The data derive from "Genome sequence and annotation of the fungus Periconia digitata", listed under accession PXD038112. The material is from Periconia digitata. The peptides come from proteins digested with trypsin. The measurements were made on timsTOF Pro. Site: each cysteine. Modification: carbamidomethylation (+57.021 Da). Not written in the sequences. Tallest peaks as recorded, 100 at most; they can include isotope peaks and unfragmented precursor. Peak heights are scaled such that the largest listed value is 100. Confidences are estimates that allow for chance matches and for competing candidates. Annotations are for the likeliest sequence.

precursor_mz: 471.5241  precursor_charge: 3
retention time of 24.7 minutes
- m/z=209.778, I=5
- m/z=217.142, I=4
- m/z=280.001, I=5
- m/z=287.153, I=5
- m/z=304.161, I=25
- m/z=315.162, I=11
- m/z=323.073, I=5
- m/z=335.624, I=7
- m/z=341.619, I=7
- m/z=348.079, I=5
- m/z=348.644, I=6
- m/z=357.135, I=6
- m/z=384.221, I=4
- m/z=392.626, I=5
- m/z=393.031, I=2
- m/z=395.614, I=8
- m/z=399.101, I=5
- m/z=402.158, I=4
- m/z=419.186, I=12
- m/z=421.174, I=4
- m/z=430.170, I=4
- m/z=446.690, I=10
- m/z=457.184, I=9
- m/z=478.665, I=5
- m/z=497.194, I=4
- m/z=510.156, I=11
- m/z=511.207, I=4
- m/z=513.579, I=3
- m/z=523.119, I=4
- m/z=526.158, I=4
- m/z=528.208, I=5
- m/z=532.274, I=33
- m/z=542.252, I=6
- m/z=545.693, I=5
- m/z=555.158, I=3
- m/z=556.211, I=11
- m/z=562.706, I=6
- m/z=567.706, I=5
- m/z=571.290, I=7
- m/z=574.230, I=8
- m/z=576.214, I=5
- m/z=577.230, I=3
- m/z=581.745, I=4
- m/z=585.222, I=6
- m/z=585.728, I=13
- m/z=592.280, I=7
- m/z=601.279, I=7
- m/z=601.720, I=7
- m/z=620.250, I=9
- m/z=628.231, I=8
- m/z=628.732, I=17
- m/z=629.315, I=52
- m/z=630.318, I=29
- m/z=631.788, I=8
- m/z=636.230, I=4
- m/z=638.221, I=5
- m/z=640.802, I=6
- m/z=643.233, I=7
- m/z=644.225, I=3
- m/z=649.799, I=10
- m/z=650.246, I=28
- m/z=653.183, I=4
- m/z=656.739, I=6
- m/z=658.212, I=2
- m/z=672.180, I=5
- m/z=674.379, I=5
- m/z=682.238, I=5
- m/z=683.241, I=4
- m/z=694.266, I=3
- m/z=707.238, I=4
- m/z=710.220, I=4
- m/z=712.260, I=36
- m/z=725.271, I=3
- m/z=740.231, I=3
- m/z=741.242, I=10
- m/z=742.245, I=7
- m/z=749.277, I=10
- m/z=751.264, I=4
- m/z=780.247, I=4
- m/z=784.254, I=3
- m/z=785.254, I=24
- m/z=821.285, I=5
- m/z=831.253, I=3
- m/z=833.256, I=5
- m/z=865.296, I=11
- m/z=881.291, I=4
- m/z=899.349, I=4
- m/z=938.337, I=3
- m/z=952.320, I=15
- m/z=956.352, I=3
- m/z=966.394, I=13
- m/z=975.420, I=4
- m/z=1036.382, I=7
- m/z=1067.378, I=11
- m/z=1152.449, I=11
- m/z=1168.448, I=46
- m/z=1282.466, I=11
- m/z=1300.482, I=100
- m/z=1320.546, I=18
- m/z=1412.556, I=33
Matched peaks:
y2 304.16
y3 419.19
y4 532.27
y5 629.32
y5++ 315.16
y10 1168.45
y11++ 650.25
b7 784.25
b8 881.29
y3-NH3 402.16
y6-NH3 780.25
y9-H2O 1036.38
y10-NH3++ 576.21
y11-NH3 1282.47
y5 M+1 630.32
Best hit: IMNVTGDPIDER with an iron(III) ion in place of three protons (+52.911 Da) (unlocalised) - 0.90
Protein match: ATP synthase subunit beta (PDIGIT_LOCUS4140, A0A9W4U8R2)
Protein's organism: Periconia digitata
Precursor neutral mass: 1411.550 Da